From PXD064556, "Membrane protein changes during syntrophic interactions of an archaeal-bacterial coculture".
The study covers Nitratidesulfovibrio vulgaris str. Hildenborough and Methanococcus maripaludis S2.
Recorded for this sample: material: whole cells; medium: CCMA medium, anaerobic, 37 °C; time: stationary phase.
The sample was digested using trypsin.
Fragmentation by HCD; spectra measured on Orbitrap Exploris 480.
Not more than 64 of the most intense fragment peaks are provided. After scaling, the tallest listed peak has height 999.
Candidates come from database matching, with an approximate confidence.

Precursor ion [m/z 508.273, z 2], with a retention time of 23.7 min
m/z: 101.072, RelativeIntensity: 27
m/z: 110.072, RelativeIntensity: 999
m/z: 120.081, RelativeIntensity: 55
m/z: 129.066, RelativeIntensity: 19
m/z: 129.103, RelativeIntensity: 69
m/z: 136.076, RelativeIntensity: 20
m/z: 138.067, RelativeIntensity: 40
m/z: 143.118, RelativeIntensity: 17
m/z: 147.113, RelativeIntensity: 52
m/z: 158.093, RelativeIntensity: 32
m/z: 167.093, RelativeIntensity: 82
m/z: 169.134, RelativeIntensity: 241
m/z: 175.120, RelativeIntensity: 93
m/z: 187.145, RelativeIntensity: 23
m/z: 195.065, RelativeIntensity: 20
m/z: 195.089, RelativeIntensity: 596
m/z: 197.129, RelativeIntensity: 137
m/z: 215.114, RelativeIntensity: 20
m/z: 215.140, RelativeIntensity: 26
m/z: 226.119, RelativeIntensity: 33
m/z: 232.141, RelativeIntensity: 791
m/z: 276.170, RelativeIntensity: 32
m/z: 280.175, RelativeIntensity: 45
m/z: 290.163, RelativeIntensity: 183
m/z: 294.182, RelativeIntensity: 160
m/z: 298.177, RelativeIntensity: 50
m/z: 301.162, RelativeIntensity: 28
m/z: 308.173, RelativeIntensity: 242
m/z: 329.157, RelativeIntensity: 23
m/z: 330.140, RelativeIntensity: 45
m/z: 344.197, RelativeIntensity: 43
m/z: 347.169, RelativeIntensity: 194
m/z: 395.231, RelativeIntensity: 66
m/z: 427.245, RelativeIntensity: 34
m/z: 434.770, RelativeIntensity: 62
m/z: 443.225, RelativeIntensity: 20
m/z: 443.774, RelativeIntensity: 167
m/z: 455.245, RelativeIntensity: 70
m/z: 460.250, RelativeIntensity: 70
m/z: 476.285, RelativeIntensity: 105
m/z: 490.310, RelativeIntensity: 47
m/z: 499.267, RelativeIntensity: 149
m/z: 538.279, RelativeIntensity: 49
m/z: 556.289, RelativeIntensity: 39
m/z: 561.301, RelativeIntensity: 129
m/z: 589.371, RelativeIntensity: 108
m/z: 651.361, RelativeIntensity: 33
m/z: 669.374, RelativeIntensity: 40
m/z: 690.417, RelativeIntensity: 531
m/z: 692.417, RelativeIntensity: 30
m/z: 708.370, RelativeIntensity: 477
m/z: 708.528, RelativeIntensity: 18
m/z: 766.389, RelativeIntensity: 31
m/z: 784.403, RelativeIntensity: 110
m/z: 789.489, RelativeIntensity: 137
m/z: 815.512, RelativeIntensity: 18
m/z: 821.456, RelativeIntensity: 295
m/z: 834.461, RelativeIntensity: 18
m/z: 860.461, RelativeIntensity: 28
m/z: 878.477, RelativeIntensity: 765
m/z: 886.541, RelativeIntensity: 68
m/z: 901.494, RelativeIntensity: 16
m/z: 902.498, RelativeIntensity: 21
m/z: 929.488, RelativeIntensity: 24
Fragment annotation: 175.120 [y1 +R] | 232.141 [y2 +G] | 347.169 [y3 +N(deam)] | 460.250 [y4 +L] | 561.301 [y5 +T] | 708.370 [y6 +F] | 821.456 [y7 +I] | 878.477 [y8 +G] | 195.089 [b2 +HG] | 308.173 [b3 +I] | 455.245 [b4 +F] | 556.289 [b5 +T] | 669.374 [b6 +L] | 784.403 [b7 +N(deam)] | 158.093 [y1-NH3] | 215.114 [y2-NH3] | 329.157 [y3-H2O] | 330.140 [y3-NH3] | 443.225 [y4-NH3] | 860.461 [y8-H2O] | 290.163 [b3-H2O] | 538.279 [b5-H2O] | 651.361 [b6-H2O] | 766.389 [b7-H2O] | 167.093 [a2] | 280.175 [a3] | 427.245 [a4] | 499.267 [precursor-H2O²⁺] | 187.145 [int TL-CO] | 197.129 [int TL-H2O] | 215.140 [int TL] | 110.072 [Imm-H] | 120.081 [Imm-F]
Candidate: HGIFTLN(deam)GR
Confidence in the match: very strong
Monoisotopic mass: 1014.5247 Da
Intensity explained: 72%
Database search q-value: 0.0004
Taxon: Nitratidesulfovibrio vulgaris
Precursor neutral mass: 1014.531 Da